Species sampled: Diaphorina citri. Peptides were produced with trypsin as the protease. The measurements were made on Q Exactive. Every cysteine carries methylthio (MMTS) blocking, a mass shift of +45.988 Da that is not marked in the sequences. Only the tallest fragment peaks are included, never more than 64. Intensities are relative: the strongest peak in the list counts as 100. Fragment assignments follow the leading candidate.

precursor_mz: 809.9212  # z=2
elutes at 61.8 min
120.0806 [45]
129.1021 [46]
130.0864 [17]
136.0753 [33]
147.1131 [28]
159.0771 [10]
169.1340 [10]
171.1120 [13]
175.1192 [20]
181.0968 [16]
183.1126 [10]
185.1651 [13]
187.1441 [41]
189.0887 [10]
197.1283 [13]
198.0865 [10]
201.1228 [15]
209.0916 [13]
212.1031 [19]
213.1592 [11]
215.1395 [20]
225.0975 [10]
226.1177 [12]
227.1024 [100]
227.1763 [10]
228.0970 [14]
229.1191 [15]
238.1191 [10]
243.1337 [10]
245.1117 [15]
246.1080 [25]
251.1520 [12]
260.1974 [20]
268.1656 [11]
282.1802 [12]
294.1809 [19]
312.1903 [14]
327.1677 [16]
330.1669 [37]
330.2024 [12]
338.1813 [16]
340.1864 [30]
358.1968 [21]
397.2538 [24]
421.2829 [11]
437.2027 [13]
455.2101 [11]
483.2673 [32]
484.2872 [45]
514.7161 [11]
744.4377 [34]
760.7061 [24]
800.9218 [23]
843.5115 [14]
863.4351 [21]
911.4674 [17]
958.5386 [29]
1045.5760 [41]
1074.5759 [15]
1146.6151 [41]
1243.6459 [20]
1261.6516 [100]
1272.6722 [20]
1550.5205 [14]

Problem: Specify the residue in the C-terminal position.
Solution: K (lysine).

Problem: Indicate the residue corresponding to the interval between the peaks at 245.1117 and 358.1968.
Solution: Between the peaks lies a gap of 113.0851, matching leucine or isoleucine (L/I), for which the residue mass is 113.0841.

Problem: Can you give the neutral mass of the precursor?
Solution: 1617.828 Da, from (m/z − 1.00728) × 2.

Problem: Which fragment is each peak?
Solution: {"147.1131": "y1", "260.1974": "y2", "397.2538": "y3", "484.2872": "y4", "744.4377": "y6", "843.5115": "y7", "958.5386": "y8", "1045.5760": "y9", "1146.6151": "y10", "1261.6516": "y11", "245.1117": "b2", "358.1968": "b3", "129.1021": "y1-H2O", "130.0864": "y1-NH3", "1243.6459": "y11-H2O", "227.1024": "b2-H2O", "340.1864": "b3-H2O", "455.2101": "b4-H2O", "330.2024": "a3", "800.9218": "p-H2O²⁺", "183.1126": "internal-LS-H2O", "187.1441": "internal-TI-CO", "189.0887": "internal-TS", "197.1283": "internal-TI-H2O", "201.1228": "internal-LS", "215.1395": "internal-TI", "225.0975": "internal-SH", "229.1191": "internal-ID", "251.1520": "internal-HL", "330.1669": "internal-TID", "338.1813": "internal-LSH", "120.0806": "Imm-F"}

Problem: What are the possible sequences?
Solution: [Acetyl]-TTIDTSDVFLSHLK
ID confidence: 99%

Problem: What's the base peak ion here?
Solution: m/z 227.1024, ion b2-H2O, the first 2 residues (TT), charge 1+ after loss of water.

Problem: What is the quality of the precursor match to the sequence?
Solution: By calculation the m/z is 809.9198, which means an error of +1.8 ppm.